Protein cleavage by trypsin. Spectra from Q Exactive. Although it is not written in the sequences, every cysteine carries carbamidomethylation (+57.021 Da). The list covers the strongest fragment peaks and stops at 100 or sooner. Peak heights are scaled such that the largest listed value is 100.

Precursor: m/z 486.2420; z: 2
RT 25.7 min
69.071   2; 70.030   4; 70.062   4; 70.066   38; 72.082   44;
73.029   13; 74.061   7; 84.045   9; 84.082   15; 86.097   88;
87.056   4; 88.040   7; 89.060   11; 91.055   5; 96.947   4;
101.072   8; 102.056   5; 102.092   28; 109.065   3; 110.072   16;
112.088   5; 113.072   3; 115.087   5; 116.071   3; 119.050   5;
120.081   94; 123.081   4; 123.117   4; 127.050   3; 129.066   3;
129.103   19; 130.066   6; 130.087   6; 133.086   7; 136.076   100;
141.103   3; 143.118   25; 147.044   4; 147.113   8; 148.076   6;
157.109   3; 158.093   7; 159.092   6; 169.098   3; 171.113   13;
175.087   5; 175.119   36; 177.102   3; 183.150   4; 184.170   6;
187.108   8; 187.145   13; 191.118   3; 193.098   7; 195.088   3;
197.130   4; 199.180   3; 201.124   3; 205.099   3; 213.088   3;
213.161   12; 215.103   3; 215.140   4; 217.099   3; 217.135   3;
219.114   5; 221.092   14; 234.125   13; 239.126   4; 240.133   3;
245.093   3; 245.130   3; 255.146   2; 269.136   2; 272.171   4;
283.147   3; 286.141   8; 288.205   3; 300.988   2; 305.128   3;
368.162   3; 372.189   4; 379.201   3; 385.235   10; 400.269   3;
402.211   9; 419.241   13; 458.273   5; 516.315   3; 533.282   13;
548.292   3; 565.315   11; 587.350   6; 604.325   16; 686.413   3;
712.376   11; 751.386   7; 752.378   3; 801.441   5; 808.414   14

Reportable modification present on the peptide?
Nope.

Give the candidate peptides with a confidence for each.
YGFANPFR
Match confidence: near certain, 99%
Competing matches: -

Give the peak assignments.
m/z 70.066: immonium P
m/z 87.056: immonium N
m/z 112.088: immonium R-17
m/z 120.081: immonium F
m/z 136.076: immonium Y
m/z 157.109: y1-18
m/z 158.093: y1-17
m/z 175.119: y1
m/z 193.098: a2
m/z 221.092: b2
m/z 368.162: b3
m/z 402.211: y3-17
m/z 419.241: y3
m/z 533.282: y4
m/z 604.325: y5
m/z 751.386: y6
m/z 808.414: y7